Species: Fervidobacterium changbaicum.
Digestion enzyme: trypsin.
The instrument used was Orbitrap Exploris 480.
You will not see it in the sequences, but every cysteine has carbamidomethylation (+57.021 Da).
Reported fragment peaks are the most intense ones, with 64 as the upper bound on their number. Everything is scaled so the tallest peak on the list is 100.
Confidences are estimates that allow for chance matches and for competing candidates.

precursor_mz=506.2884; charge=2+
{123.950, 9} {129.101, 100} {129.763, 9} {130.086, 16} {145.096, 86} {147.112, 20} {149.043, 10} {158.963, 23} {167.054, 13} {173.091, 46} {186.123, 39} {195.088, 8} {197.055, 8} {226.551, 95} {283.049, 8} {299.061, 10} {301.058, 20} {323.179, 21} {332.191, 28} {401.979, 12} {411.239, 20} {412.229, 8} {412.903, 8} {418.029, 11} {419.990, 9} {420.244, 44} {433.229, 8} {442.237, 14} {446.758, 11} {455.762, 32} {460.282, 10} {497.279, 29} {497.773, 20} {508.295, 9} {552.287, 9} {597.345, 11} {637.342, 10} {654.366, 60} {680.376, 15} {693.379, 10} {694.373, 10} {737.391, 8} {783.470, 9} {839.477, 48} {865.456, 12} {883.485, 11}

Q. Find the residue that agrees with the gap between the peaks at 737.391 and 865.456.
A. That is a gap of 128.065, so it matches glutamine (Q) (residue mass 128.059).

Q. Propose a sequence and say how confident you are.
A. TAGKGHKGQK
Estimated confidence: 0.99

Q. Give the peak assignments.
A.
* 147.112 = y1
* 332.191 = y3
* 460.282 = y4
* 597.345 = y5
* 654.366 = y6
* 839.477 = y8
* 420.244 = y8 2+
* 455.762 = y9 2+
* 173.091 = b2
* 552.287 = b6
* 680.376 = b7
* 737.391 = b8
* 865.456 = b9
* 433.229 = b9 2+
* 129.101 = y1-H2O
* 130.086 = y1-NH3
* 637.342 = y6-NH3
* 145.096 = a2
* 497.279 = precursor-H2O 2+
* 497.773 = precursor-NH3 2+
* 186.123 = internal GK
* 195.088 = internal GH
* 323.179 = internal KGH

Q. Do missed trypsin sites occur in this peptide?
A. 2 (after K4 and K7).

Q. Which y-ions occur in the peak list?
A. y1, y3, y4, y5, y6, y8 and y9.

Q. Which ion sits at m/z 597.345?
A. m/z 597.345 is identified as y5, representing the last 5 residues (HKGQK), charge 1+.